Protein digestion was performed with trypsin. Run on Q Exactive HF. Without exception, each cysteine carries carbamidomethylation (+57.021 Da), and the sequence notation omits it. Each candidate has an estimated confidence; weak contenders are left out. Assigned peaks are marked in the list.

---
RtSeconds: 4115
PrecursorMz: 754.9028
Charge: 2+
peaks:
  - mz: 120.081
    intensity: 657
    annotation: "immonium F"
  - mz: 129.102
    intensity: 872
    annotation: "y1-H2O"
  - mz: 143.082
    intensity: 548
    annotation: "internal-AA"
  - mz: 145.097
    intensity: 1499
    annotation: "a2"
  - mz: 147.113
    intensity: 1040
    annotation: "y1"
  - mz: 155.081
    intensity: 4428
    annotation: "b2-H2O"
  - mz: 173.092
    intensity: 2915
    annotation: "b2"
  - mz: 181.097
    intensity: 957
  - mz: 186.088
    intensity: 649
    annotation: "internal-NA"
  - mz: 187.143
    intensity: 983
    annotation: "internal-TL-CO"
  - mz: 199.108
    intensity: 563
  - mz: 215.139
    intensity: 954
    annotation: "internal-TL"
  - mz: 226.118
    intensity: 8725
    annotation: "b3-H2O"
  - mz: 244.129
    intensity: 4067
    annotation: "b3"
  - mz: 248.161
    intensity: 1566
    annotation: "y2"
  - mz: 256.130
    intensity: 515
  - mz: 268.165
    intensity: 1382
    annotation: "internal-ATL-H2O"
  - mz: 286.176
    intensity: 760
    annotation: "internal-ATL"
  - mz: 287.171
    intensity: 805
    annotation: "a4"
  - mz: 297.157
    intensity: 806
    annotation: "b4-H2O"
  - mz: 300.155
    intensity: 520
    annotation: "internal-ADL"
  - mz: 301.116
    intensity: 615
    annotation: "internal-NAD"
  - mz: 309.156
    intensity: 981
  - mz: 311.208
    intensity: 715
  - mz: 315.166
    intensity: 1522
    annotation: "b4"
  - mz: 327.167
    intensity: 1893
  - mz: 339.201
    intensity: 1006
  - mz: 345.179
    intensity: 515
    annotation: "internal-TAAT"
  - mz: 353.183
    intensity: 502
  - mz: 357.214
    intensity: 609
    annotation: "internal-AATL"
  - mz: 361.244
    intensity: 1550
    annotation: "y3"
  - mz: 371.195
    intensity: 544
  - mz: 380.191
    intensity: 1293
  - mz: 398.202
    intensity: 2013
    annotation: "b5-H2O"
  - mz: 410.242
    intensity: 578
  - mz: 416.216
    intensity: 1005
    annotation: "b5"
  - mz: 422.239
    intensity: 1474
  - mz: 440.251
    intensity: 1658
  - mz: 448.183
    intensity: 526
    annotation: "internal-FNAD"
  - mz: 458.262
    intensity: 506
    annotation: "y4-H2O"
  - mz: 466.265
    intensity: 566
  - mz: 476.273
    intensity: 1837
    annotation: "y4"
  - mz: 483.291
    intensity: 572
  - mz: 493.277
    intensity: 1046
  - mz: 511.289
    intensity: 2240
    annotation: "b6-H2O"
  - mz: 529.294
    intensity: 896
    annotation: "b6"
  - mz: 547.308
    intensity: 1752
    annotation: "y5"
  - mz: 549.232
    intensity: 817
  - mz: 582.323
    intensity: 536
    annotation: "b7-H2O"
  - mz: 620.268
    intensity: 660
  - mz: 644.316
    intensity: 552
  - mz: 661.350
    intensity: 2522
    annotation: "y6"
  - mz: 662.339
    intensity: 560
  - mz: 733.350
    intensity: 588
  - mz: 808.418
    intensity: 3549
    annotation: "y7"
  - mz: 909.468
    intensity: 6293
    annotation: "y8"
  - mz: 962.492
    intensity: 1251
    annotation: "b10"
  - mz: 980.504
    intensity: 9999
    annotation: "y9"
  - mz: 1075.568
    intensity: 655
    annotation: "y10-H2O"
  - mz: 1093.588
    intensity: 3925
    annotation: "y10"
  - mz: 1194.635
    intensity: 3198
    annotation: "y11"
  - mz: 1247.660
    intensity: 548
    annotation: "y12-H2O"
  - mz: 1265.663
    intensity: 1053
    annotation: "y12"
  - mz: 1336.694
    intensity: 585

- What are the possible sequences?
  ATAATLATFNADLTK [confident, 99%]

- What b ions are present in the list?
  b2, b3, b4, b5, b6 and b10.

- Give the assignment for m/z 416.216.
  That's b5 at m/z 416.216, in other words the first 5 residues (ATAAT), charge 1+.

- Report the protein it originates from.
  Major cell-surface adhesin PAc (pac, P11657), residues 1084 to 1098; the same sequence is also encoded elsewhere (other genes: 15).

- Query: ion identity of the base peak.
  The identity of the m/z 980.504 peak is y9: the last 9 residues (ATFNADLTK), charge 1+.